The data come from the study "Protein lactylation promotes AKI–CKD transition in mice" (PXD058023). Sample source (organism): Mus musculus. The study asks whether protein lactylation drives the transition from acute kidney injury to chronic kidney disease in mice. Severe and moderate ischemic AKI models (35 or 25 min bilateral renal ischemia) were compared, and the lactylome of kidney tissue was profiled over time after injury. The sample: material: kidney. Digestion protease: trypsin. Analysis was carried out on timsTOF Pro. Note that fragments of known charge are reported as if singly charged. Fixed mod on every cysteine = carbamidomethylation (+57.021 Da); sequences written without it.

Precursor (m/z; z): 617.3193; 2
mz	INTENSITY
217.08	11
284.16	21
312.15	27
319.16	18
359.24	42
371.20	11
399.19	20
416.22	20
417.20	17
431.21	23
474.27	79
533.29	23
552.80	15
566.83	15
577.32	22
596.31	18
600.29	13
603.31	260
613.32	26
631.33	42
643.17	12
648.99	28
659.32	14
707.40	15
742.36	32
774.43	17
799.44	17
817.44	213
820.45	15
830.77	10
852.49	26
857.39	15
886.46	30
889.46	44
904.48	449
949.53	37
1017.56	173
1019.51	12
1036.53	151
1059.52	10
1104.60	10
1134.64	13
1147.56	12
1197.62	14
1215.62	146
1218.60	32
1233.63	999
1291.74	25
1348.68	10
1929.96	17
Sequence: ESISK(+86.04)EDLAR - 90%
Calculated monoisotopic mass: 1232.6248 Da
Precursor mass error: -0.6 ppm
Matched intensity: 76%
Backbone bonds with an ion: 8 of 9
From protein: Pantothenate kinase 1 (Pank1, Q8K4K6)
Location: 457-466
Species: Mus musculus
Observed mass: 1232.624 Da
Stretches of unproven order: L8-A9
Ions assigned:
- 217.08: b2
- 312.15: b3-18
- 359.24: y3
- 399.19: b4-18
- 417.20: b4
- 431.21: int. SK(+86.04)E
- 474.27: y4
- 552.80: y9^2
- 603.31: y5
- 613.32: b5-18
- 631.33: b5
- 742.36: b6-18
- 799.44: y6-18
- 817.44: y6
- 857.39: b7-18
- 886.46: y7-18
- 904.48: y7
- 1017.56: y8
- 1059.52: b9
- 1104.60: y9
- 1233.63: prec